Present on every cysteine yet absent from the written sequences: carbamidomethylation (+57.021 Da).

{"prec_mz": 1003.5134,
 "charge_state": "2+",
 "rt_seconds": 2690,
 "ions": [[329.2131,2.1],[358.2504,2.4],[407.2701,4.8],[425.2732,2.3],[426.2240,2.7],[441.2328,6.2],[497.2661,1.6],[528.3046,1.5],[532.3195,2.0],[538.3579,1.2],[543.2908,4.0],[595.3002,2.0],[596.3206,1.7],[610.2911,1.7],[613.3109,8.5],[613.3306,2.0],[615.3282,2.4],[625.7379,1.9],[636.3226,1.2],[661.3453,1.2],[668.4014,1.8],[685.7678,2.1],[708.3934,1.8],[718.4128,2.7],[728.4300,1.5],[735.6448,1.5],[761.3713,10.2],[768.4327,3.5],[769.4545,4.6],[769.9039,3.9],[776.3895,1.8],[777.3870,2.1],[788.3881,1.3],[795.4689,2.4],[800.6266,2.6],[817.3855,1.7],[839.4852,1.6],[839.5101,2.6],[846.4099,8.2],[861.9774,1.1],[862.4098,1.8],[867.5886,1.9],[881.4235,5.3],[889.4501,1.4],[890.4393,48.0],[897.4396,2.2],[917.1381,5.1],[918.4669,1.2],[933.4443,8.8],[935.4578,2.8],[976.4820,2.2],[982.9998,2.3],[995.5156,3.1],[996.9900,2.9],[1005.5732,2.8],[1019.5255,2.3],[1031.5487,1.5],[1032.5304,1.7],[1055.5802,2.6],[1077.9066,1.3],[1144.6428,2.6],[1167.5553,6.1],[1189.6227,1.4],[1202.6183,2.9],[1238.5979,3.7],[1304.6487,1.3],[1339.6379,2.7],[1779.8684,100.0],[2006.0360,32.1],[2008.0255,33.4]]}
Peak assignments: 761.3713 y7 | 862.4098 y8 +T | 933.4443 y9 +A | 1167.5553 y11 +YA | 1238.5979 y12 +A | 1339.6379 y13 +T | 1779.8684 y17 | 890.4393 y17^2 | 425.2732 b4 | 538.3579 b5 +L | 839.4852 b8 +ETA | 1144.6428 b11 +YAA | 881.4235 y17-H2O^2 | 407.2701 b4-H2O | 1055.5802 b10-H2O | 2006.0360 precursor | 441.2328 int. PTLE
First choice: LIPTLETAYAATSDSDPIK
Est. probability: 90%
Other possibilities: nothing close
Mods: none | Elemental formula: C89H144N20O32 | Monoisotopic mass: 2005.0256 Da | Precursor mass error: -6.6 ppm | Share of listed intensity explained: 60% | Bonds covered: 9 of 18 | Protein match: Chitooligosaccharide deacetylase (CCNA_01180, A0A0H3C7H9) | Residues: 502-520 | Species: Caulobacter vibrioides | Neutral mass: 2005.012 Da | Residues whose order the peaks leave open: P3-T4, Y9-A10, S13-K19

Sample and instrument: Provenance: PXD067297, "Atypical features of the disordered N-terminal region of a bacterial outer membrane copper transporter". Sampled organism(s): Caulobacter vibrioides NA1000. Sample conditions: strain: NA1000; medium: PYE. Protease for the digest: trypsin. Data acquired on timsTOF Pro.